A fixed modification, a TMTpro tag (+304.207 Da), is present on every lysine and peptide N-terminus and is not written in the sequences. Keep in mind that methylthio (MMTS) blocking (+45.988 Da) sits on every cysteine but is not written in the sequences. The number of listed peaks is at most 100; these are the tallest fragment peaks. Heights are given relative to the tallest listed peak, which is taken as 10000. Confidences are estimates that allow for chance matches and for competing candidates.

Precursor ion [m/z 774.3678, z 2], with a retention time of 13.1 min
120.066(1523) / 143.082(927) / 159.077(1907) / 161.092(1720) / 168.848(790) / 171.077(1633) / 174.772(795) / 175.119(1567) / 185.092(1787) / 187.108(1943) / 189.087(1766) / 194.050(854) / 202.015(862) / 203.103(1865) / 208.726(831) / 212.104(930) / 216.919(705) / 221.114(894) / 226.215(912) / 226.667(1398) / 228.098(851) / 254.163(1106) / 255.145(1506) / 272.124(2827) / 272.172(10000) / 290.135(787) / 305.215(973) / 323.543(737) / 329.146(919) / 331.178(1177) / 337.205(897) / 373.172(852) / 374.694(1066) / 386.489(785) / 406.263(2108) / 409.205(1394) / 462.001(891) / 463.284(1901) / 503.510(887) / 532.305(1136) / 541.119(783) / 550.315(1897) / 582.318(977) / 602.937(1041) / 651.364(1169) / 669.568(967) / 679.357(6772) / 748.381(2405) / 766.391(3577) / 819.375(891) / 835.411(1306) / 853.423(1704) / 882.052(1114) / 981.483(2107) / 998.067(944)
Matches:
1. TGSESSQTGTSTT - high
Intensity explained: 37% | Bond coverage: 9 of 12 | Source protein: Eukaryotic translation initiation factor 4B (EIF4B, P23588) | Position in protein: 420-432 | Protein's organism: Homo sapiens | Observed mass: 1546.721 Da | Cleavage: one end was not made by the enzyme | Order not fixed by the main ion series: T8-S11
Identified fragments: y1 120.066 | y2-H2O 203.103 | y2 221.114 | y3-H2O 290.135 | cleaved tag 305.215 | b1 406.263 | b2 463.284 | b3-H2O 532.305 | b3 550.315 | a4 651.364 | b4 679.357 | b5-H2O 748.381 | b5 766.391 | b6-H2O 835.411 | b6 853.423 | b7 981.483

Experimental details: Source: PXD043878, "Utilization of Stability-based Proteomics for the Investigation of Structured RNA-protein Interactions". The sample analysed here came from Homo sapiens. The sample: strain: LNCaP; material: nuclear lysate. The sample was digested using trypsin. The measurements used Orbitrap Exploris 480 as the mass spectrometer and HCD for fragmentation.